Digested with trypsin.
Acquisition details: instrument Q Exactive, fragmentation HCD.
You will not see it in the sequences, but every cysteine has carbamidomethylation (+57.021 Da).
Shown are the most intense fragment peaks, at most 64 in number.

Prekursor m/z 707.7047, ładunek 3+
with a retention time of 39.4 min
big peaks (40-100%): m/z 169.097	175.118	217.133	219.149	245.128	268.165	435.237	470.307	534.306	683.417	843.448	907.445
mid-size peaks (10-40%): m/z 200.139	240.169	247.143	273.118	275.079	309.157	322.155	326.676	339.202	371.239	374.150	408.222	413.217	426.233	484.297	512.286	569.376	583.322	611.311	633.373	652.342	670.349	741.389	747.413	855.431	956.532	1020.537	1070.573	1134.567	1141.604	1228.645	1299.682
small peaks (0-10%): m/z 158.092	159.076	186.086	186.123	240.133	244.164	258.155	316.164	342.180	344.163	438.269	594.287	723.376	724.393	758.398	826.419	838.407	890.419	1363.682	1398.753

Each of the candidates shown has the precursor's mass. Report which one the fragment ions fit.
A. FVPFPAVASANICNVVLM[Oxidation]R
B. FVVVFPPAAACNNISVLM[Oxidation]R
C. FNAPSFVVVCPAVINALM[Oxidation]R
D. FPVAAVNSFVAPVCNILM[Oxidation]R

A (FVPFPAVASANICNVVLM[Oxidation]R).

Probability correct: 0.99
Annotated peaks: {"175.118": "y1", "322.155": "y2", "435.237": "y3", "534.306": "y4", "633.373": "y5", "747.413": "y6", "907.445": "y7", "1020.537": "y8", "1134.567": "y9", "1363.682": "y12", "247.143": "b2", "158.092": "y1-17", "258.155": "y2-64", "371.239": "y3-64", "470.307": "y4-64", "569.376": "y5-64", "683.417": "y6-64", "843.448": "y7-64", "890.419": "y7-17", "956.532": "y8-64", "1070.573": "y9-64", "1141.604": "y10-64", "1228.645": "y11-64", "1299.682": "y12-64", "1398.753": "y13-64", "758.398": "y14-18^2", "219.149": "a2", "268.165": "internal-PAV", "273.118": "internal-SAN", "316.164": "internal-FPA", "339.202": "internal-PAVA", "342.180": "internal-PFP", "374.150": "internal-CNV", "413.217": "internal-PFPA", "426.233": "internal-PAVAS", "512.286": "internal-PFPAV", "583.322": "internal-PFPAVA"}